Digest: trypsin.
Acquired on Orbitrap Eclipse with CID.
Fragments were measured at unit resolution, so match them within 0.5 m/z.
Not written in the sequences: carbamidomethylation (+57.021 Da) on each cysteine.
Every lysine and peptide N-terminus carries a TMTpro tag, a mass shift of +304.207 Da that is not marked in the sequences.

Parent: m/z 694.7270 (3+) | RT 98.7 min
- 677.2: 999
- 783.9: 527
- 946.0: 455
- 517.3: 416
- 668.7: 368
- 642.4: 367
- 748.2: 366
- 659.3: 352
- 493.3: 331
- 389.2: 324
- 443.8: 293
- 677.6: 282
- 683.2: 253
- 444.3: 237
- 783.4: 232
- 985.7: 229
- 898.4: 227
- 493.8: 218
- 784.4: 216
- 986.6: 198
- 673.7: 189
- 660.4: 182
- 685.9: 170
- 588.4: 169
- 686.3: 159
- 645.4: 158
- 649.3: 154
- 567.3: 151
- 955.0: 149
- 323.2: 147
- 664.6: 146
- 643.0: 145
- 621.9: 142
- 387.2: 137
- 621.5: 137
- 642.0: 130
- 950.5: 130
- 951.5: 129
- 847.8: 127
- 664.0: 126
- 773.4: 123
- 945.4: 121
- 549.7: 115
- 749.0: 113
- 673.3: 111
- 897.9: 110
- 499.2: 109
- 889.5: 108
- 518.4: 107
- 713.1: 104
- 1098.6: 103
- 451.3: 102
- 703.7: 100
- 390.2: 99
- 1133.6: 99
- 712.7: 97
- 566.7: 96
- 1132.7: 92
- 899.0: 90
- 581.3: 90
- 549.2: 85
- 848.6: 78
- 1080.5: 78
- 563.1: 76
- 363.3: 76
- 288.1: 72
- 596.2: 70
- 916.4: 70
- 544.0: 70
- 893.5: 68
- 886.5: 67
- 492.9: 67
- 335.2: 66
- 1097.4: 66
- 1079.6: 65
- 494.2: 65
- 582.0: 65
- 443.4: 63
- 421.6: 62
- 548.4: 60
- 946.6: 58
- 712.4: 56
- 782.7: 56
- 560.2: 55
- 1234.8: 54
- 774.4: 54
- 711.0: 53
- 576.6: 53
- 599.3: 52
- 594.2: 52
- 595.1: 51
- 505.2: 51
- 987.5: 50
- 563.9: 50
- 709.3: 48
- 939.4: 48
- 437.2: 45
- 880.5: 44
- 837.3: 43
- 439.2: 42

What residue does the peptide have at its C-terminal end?
R = arginine.

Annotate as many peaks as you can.
288.1 y2 | 389.2 y3 | 517.3 y4 | 588.4 y5 | 659.3 y6 | 893.5 y8 | 950.5 y9 | 549.7 y10(2+) | 645.4 b3 | 773.4 b4 | 886.5 b5 | 985.7 b6 | 493.3 b6(2+) | 1132.7 b7 | 712.4 b10(2+) | 748.2 b11(2+) | 783.9 b12(2+) | 897.9 b14(2+) | 955.0 b15(2+) | 390.2 y3 isotope | 660.4 y6 isotope

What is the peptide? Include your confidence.
QLVQLVFGSM(+15.99)AAQTLR, confident

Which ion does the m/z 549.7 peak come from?
m/z 549.7: y10(2+), the last 10 residues (FGSMAAQTLR), charge 2+.